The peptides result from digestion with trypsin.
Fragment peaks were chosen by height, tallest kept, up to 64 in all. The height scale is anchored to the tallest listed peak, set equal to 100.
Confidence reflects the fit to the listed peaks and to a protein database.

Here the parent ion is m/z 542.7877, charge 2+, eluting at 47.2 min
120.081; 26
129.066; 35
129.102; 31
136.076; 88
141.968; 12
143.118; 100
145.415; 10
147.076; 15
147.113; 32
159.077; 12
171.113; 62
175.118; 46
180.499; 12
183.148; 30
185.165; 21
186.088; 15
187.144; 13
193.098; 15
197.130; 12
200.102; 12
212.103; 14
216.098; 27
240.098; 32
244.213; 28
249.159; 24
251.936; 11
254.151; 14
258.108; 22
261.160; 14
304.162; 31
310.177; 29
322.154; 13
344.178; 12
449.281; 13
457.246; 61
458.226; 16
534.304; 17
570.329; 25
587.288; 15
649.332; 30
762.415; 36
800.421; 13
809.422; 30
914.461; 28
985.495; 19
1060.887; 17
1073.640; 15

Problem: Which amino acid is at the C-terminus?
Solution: K, that is, lysine.

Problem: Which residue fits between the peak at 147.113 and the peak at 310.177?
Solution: Gap: 163.064 | Match: tyrosine (Y) | Residue mass: 163.063

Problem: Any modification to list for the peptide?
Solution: None.

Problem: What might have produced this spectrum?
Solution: VANTEIFYK
Est. probability: 0.99

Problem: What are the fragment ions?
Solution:
- imm F, 120.081
- y1-H2O, 129.102
- imm Y, 136.076
- a2, 143.118
- y1, 147.113
- b2, 171.113
- internal AN, 186.088
- internal NT, 216.098
- internal IF, 261.160
- y2, 310.177
- y3, 457.246
- internal NTEI, 458.226
- y4, 570.329
- y6, 800.421
- y7, 914.461
- y8, 985.495

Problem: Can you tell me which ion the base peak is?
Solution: m/z 143.118 is a2: the first 2 residues (VA), charge 1+, minus CO.